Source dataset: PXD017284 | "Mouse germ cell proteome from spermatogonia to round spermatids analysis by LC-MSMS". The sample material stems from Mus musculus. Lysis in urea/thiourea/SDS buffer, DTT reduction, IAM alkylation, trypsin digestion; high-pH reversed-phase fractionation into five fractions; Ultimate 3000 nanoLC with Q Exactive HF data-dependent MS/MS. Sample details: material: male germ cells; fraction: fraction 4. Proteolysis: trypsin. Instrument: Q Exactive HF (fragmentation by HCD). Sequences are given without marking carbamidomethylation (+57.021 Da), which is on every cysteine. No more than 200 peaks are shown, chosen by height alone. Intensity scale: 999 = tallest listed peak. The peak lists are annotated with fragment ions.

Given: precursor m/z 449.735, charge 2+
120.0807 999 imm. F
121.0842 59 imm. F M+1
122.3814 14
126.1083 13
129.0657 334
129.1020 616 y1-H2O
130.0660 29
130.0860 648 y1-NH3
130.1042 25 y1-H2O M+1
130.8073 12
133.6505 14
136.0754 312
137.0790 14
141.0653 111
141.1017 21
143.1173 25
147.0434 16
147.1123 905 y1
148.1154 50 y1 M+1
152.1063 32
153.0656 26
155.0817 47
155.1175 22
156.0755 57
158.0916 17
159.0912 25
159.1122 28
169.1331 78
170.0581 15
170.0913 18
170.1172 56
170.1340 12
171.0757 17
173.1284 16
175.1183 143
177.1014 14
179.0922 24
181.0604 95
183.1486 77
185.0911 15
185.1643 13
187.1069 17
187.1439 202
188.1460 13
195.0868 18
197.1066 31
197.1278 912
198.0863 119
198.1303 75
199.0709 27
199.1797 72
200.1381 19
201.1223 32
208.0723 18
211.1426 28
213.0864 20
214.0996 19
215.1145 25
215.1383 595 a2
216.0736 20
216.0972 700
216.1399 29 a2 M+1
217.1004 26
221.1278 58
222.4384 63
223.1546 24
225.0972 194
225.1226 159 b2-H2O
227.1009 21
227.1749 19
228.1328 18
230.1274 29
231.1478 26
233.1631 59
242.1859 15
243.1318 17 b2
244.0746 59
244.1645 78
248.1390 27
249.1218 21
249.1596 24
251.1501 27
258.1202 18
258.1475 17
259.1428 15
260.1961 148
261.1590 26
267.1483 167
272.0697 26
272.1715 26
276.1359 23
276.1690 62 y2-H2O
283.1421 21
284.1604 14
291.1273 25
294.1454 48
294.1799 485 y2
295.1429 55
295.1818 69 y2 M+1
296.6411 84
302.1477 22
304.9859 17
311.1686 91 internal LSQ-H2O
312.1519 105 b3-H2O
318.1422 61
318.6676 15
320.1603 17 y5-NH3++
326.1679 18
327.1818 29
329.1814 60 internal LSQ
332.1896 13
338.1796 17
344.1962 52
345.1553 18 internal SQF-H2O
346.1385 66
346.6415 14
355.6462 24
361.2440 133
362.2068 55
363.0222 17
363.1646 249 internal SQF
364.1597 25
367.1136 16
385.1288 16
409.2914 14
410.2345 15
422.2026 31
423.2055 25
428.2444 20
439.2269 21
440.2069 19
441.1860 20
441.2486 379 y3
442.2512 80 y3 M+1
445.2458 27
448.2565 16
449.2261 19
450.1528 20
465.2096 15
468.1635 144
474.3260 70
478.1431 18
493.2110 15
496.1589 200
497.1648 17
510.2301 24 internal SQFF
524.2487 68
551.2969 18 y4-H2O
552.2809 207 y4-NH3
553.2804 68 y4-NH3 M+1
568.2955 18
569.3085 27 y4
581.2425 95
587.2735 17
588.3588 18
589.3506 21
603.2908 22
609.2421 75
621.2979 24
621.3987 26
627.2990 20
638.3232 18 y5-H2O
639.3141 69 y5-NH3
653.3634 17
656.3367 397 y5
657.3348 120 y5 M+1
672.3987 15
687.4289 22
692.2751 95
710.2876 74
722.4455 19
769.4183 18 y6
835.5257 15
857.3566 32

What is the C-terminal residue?
K, lysine.

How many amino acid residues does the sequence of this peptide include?
7 residues long.

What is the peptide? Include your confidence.
1. ELSQFFK	99%

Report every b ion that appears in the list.
b2.